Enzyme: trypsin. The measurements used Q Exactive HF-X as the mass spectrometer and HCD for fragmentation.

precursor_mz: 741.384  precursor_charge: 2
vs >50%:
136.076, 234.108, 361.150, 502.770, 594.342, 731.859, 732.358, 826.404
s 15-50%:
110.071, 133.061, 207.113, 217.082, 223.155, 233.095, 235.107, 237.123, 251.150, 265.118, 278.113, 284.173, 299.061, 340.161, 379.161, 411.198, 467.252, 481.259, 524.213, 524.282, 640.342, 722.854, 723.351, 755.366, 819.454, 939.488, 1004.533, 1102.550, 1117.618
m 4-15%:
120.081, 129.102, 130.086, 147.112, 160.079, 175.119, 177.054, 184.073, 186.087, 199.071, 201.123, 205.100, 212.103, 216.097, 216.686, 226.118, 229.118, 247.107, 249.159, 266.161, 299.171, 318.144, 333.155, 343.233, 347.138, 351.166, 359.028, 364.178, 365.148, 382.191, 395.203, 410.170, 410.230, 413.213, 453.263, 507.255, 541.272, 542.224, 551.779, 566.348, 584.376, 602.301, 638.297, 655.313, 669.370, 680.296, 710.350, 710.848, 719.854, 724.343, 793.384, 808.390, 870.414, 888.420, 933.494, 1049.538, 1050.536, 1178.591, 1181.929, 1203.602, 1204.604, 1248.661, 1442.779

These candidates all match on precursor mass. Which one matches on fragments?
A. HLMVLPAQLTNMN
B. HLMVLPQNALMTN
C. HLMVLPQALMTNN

Option B, HLMVLPQNALMTN. In terms of matched b and y ions, the counts are 6 for A, 16 for B and 9 for C.

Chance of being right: 99%
Ion assignments: 110.071 -> immonium H; 133.061 -> y1; 216.097 -> y2-H2O; 217.082 -> y2-NH3; 223.155 -> a2; 234.108 -> y2; 251.150 -> b2; 299.171 -> int(NAL); 340.161 -> int(PQN); 347.138 -> y3-H2O; 364.178 -> b3-H2O; 365.148 -> y3; 382.191 -> b3; 410.230 -> b7++; 411.198 -> int(PQNA); 453.263 -> a4; 467.252 -> b8++; 481.259 -> b4; 502.770 -> b9++; 524.282 -> int(PQNAL); 566.348 -> a5; 594.342 -> b5; 819.454 -> b7; 870.414 -> y8-H2O; 888.420 -> y8; 933.494 -> b8; 1004.533 -> b9; 1117.618 -> b10; 1248.661 -> b11